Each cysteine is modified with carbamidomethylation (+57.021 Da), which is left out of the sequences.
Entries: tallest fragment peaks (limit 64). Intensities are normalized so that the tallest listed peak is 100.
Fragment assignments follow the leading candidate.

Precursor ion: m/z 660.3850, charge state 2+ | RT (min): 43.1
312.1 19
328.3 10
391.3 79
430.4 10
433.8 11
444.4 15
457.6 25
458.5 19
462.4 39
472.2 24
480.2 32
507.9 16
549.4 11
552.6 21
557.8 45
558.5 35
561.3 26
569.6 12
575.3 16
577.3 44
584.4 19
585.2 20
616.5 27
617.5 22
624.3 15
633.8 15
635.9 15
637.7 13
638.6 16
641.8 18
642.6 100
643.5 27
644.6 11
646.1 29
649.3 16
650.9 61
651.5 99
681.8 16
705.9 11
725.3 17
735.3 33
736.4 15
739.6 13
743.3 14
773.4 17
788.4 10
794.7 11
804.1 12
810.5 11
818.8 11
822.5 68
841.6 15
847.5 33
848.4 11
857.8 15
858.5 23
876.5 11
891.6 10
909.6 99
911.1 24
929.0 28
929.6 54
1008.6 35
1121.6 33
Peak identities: y3 +PLR[Label:13C(6)] at 391.3, y4 +A at 462.4, y5 +D at 577.3, y7 +AS at 735.3, y8 +S at 822.5, y9 +S at 909.6, y10 +V at 1008.6, y11 +L at 1121.6, y11++ at 561.3, b3 +VVL at 312.1, b6 +VSS at 585.2, b8 +AS at 743.3, b9 +D at 858.5, b10 +A at 929.6, y4-H2O at 444.4, b5-H2O at 480.2, precursor-H2O++ at 651.5, y7 iso1 at 736.4
Sequence: VVLVSSASDAPLR[Label:13C(6)]
Match probability: 0.99
Mods: a heavy SILAC label on R13
Error: +0.2 ppm
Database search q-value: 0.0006
Protein: Utrophin (Utrn, E9Q6R7)
Taxon: Mus musculus
Neutral mass: 1318.755 Da

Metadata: Species of origin: Mus musculus. Sample conditions: strain: TtT/GF; material: cultured cells; silac mix: vehicle (light) and SB431542 TGFβ receptor I inhibitor (heavy); fraction: fraction 8. Peptides were produced with trypsin as the protease. MS used: LTQ Orbitrap. Fragment tolerance: 0.5 m/z.